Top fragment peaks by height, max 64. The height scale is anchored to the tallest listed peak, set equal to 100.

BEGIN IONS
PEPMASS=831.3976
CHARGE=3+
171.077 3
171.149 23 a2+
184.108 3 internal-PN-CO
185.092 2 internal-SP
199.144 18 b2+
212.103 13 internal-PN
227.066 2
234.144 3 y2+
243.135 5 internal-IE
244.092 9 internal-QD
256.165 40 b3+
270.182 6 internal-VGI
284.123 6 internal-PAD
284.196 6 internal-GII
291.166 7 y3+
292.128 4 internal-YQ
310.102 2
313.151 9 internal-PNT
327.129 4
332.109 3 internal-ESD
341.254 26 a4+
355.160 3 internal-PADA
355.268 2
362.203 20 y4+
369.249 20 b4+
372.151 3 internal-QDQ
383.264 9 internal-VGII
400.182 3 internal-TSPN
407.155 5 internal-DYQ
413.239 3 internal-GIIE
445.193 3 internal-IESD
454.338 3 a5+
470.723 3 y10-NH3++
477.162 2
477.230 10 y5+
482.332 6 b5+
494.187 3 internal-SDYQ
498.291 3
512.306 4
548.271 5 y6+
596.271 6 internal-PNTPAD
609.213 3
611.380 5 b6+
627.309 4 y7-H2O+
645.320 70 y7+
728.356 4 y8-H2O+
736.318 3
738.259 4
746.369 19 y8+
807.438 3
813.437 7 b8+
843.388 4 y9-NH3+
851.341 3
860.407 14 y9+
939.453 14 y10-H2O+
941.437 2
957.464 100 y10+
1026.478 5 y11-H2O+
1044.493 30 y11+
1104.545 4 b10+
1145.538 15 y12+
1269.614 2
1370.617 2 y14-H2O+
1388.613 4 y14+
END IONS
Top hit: VVGIIESDYQDQTSPNTPADAGSK
ID confidence: 99%
Elemental formula: C105H166N28O42; Calculated mass: 2491.1714 Da; Share of listed intensity explained: 93%; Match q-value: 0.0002; Source protein: Acetyl-CoA hydrolase (BJF96_g8443, A0A2J8D1F5); Neutral mass: 2491.171 Da; Order not shown by the fragments: S7-D8, Y9-Q10, D11-Q12, S23-K24

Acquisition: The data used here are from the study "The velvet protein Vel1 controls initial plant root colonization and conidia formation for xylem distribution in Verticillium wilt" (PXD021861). Origin (species): Verticillium dahliae JR2. Experimental condition: strain: JR2; material: mycelium; medium: potato dextrose medium; time: 72 h growth; extract: GFP-Trap affinity pull-down. Proteolysis: trypsin. MS used: Q Exactive HF. Processing: isotope clusters collapsed and converted to charge 1; other peaks left as measured.